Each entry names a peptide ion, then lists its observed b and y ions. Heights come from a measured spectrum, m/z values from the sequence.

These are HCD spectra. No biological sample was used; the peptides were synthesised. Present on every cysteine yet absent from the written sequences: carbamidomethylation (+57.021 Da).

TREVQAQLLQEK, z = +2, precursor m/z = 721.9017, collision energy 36
147.113/35(y1)  276.155/28(y2)  343.185/17(b6^2)  404.214/10(y3)  407.214/16(b7^2)
463.756/17(b8^2)  486.267/10(b4)  517.298/25(y4)  614.326/29(b5)  630.382/9(y5)
685.363/35(b6)  813.421/100(b7)  829.478/8(y7)  926.505/82(b8)  1039.589/71(b9)
1056.605/12(y9)  1167.648/35(b10)  1296.691/20(b11)

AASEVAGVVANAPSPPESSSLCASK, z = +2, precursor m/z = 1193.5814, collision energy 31
143.081/3(b2)  147.113/3(y1)  230.114/3(b3)  234.145/11(y2)  305.182/9(y3)
359.156/15(b4)  458.225/20(b5)  465.213/22(y4)  529.262/12(b6)  578.297/10(y5)
586.283/35(b7)  665.329/12(y6)  673.816/2(y13^2)  685.352/42(b8)  709.335/2(y14^2)
752.361/13(y7)  784.420/15(b9)  839.393/18(y8)  851.409/1(y17^2)  855.457/6(b10)
968.435/2(y9)  969.500/4(b11)  1040.537/21(b12)  1065.488/11(y10)  1137.590/1(b13)
1162.541/100(y11)  1249.573/9(y12)  1346.626/99(y13)  1417.663/22(y14)  1531.706/16(y15)
1602.743/21(y16)  1701.811/15(y17)  1800.880/1(y18)  1857.901/5(y19)  1928.938/2(y20)

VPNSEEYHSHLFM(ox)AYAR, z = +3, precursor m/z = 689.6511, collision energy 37
175.119/77(y1)  197.128/52(b2)  246.156/21(y2)  409.219/30(y3)  480.257/62(y4)
512.755/35(y8^2)  556.271/27(y9^2)  624.801/44(y10^2)  627.292/33(y5)  706.332/45(y11^2)
770.854/32(y12^2)  774.360/100(y6)  819.352/11(b7)  835.375/22(y13^2)  878.891/92(y14^2)
887.444/75(y7)  935.912/83(y15^2)  956.411/16(b8)  1024.503/55(y8)  1111.535/72(y9)
1248.594/20(y10)

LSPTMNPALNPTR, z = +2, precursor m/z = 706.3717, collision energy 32
175.119/5(y1)  201.123/8(b2)  298.176/1(b3)  373.219/21(y3)  384.722/8(y7^2)
399.224/2(b4)  441.743/1(y8^2)  487.262/14(y4)  530.264/2(b5)  600.346/6(y5)
606.314/45(y11^2)  644.307/1(b6)  649.830/4(y12^2)  671.383/6(y6)  768.436/100(y7)
882.479/45(y8)  1013.520/31(y9)  1114.567/16(y10)  1211.620/14(y11)

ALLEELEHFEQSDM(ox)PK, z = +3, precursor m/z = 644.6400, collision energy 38
147.113/35(y1)  185.128/100(b2)  244.166/98(y2)  298.213/10(b3)  391.201/27(y3)
567.748/42(y9^2)  593.260/19(y5)  632.269/12(y10^2)  688.811/9(y11^2)  721.319/29(y6)
753.332/12(y12^2)  817.854/18(y13^2)  850.361/21(y7)  874.396/19(y14^2)  997.430/28(y8)
1134.488/19(y9)  1263.531/8(y10)

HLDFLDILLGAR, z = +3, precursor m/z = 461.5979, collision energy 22
175.119/6(y1)  208.634/5(y4^2)  265.176/10(y5^2)  303.178/87(y3)  313.668/3(b5^2)
321.719/2(y6^2)  371.182/7(b6^2)  416.262/100(y4)  427.724/10(b7^2)  484.266/14(b8^2)
513.246/16(b4)  529.346/53(y5)  569.319/2(b10^2)  626.330/10(b5)  642.430/7(y6)
741.357/80(b6)  757.457/10(y7)  854.441/70(b7)  967.525/25(b8)